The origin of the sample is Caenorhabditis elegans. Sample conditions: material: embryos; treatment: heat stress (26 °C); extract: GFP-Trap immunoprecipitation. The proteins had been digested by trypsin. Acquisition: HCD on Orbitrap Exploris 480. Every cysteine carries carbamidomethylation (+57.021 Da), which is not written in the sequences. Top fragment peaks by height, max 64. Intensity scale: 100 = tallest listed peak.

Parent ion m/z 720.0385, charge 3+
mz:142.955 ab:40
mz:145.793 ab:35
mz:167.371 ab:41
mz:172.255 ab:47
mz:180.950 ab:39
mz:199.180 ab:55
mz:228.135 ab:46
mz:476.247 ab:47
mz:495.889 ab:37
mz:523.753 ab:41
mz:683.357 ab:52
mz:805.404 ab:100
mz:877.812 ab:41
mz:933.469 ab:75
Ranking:
1. VQELNVQVSDLQSELETAR: 0.60
Ions assigned:
b(2): 228.135
y(4): 476.247
y(7): 805.404
y(8): 933.469